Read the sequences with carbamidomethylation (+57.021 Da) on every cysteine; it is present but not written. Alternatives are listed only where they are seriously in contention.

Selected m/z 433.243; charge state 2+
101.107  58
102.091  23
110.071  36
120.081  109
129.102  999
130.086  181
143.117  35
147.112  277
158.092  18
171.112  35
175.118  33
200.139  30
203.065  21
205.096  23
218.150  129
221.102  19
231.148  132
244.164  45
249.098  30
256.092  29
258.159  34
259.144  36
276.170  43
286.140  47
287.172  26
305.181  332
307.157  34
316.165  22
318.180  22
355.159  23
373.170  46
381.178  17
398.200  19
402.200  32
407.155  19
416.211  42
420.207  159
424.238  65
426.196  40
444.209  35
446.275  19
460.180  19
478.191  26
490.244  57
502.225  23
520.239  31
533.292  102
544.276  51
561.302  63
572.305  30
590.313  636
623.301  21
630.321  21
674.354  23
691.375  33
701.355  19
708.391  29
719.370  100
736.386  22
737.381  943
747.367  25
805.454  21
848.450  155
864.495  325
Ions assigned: 147.112 [y1], 218.150 [y2], 305.181 [y3], 420.207 [y4], 533.292 [y5], 590.313 [y6], 737.381 [y7], 276.170 [b2], 446.275 [b4], 561.302 [b5], 719.370 [b7], 129.102 [y1-H2O], 130.086 [y1-NH3], 200.139 [y2-H2O], 287.172 [y3-H2O], 402.200 [y4-H2O], 572.305 [y6-H2O], 258.159 [b2-H2O], 259.144 [b2-NH3], 316.165 [b3-NH3], 544.276 [b5-NH3], 630.321 [b6-H2O], 701.355 [b7-H2O], 101.107 [a1], 691.375 [a7], 424.238 [precursor-H2O²⁺], 143.117 [internal GL-CO], 171.112 [internal GL], 203.065 [internal DS], 205.096 [internal FG], 286.140 [internal GLD], 318.180 [internal FGL], 373.170 [internal GLDS], 120.081 [immonium F]
Match: KFGLDSAK
Conf.: 0.99
Mods: none
Elemental formula: C39H64N10O12
Calculated monoisotopic mass: 864.4705 Da
Bonds covered: 7 of 7

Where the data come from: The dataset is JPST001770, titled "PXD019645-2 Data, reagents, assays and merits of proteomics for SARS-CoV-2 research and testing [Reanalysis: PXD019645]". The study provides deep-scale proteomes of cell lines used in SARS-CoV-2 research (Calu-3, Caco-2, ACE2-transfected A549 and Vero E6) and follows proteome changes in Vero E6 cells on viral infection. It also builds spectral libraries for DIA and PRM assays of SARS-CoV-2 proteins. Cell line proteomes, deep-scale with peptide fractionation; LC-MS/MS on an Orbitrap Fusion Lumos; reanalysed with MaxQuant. The digesting enzyme was trypsin. The mass spectrometer was Orbitrap Fusion Lumos.